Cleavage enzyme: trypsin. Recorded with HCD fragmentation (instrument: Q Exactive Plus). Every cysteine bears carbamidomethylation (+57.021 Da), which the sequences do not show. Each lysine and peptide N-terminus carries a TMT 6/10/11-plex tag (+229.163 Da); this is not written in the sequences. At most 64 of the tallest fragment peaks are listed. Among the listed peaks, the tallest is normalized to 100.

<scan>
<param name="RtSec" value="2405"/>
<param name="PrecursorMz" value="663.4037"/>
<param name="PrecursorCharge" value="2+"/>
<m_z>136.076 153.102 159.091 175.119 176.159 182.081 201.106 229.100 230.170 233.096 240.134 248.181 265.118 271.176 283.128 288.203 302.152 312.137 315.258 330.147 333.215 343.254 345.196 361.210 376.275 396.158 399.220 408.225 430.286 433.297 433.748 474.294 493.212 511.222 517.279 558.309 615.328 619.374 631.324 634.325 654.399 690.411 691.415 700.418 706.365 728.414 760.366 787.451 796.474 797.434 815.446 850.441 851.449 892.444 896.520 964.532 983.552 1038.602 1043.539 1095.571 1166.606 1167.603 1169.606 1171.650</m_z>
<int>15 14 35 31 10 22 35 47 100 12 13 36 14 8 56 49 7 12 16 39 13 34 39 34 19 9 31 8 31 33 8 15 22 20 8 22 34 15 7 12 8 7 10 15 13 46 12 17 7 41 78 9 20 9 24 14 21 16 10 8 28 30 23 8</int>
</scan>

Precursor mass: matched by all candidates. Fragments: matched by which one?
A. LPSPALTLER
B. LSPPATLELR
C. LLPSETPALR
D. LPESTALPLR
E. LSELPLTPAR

Answer B: LSPPATLELR. Matches (b and y ions) = 3 for A, 8 for B, 5 for C, 5 for D and 6 for E.

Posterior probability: 99%
Identified fragments: 175.119 [y1], 230.170 [tag ion], 271.176 [y2-NH3], 288.203 [y2], 315.258 [a1], 343.254 [b1], 430.286 [b2], 654.399 [prec-H2O^2], 796.474 [b6], 896.520 [y8], 983.552 [y9], 1038.602 [b8]